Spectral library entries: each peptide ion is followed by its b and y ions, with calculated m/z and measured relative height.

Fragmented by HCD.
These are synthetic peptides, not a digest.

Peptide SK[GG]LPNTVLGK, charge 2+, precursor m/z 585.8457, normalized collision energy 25
147.113|20 y1
204.134|140 y2
317.218|110 y3
330.177|290 b2
416.287|20 y4
443.261|450 b3
517.334|20 y5
542.330|50 y9++
631.377|20 y6
654.357|10 b5
728.430|999 y7
755.405|20 b6
841.514|729 y8
854.473|70 b7
967.557|100 b8
1024.579|20 b9

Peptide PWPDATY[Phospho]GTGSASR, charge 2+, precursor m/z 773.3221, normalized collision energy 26
175.119|10 y1
262.151|10 y2
284.139|689 b2
496.219|40 b4
567.256|30 b5
631.756|909 y12++
635.311|50 y7
724.796|200 y13++
878.340|40 y8
979.388|70 y9
1050.425|110 y10
1165.452|40 y11
1262.505|999 y12

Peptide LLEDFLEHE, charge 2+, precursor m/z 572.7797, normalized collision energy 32
227.175|539 b2
285.119|779 y2
414.162|280 y3
527.246|140 y4
674.314|290 y5
789.341|440 y6
918.384|999 y7
1031.468|260 y8

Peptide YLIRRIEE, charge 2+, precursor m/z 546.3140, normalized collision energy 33
148.060|254 y1
277.103|68 y2
277.155|525 b2
351.724|406 b5++
408.266|85 b6++
464.782|271 y7++
472.787|999 b7++
815.473|68 y6
928.557|102 y7

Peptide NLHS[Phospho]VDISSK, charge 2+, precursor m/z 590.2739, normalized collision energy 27
147.113|180 y1
228.134|60 b2
234.145|130 y2
321.177|170 y3
365.193|150 b3
434.261|160 y4
476.710|999 y8++
533.252|230 y9++
549.288|100 y5
648.356|50 y6
746.287|120 b6
815.355|190 y7
859.371|70 b7
952.414|120 y8

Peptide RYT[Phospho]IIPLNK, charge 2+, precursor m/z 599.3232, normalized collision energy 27
147.113|180 y1
261.156|370 y2
320.172|70 b2
364.181|20 b5++
374.240|40 y3
412.707|30 b6++
471.293|949 y4
501.186|80 b3
584.377|90 y5
614.270|90 b4
697.461|180 y6
727.354|999 b5
824.407|20 b6
878.475|10 y7
937.491|330 b7
1051.534|210 b8

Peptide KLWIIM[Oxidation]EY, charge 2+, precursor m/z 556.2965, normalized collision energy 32
182.081|999 y1
242.186|187 b2
311.124|104 y2
327.721|52 b5++
401.238|94 b6++
428.266|354 b3
458.159|583 y3
541.350|801 b4
571.243|146 y4
654.434|833 b5
684.327|21 y5
801.469|281 b6
870.407|21 y6
930.512|281 b7

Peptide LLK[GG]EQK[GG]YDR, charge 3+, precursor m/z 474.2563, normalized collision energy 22
175.119|30 y1
227.175|140 b2
290.146|40 y2
348.177|40 y4++
363.711|10 b5++
412.206|30 y5++
453.209|190 y3
469.313|50 b3
476.728|50 y6++
484.780|80 b6++
566.311|10 b7++
597.797|999 y7++
623.825|20 b8++
654.339|390 y8++
695.347|50 y4
726.414|20 b5
823.406|20 y5
952.448|10 y6

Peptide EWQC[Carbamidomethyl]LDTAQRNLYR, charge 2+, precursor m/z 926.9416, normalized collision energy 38
175.119|599 y1
316.129|170 b2
338.182|140 y2
444.188|70 b3
451.266|90 y3
460.757|50 y7++
511.281|999 y8++
565.309|220 y4
568.794|40 y9++
604.218|30 b4
625.336|40 y10++
721.410|20 y5
769.381|70 y12++
849.469|30 y6
862.420|220 y13++
920.506|20 y7
1021.554|90 y8
1136.581|20 y9
1288.574|40 b10
1409.695|20 y11
1515.701|20 b12
1678.764|40 b13

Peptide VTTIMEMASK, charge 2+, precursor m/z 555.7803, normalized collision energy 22
147.113|50 y1
201.123|539 b2
234.145|50 y2
302.171|50 b3
305.182|40 y3
405.198|20 y7++
415.255|70 b4
436.222|50 y4
455.722|220 y8++
506.246|70 y9++
565.265|150 y5
696.305|639 y6
809.390|300 y7
910.437|999 y8
1011.485|190 y9

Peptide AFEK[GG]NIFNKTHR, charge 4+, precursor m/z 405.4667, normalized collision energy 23
175.119|50 y1
207.116|20 y3++
219.113|180 b2
295.650|40 b4++
305.843|40 y7+++
312.178|50 y2
328.185|140 y5++
343.858|20 y8+++
348.155|20 b3
401.720|999 y6++
413.226|120 y3
424.570|80 y9+++
458.262|210 y7++
467.585|260 y10+++
515.283|250 y8++
516.607|350 y11+++
541.320|50 y4
636.352|30 y9++
655.363|60 y5
704.336|120 b5
802.432|30 y6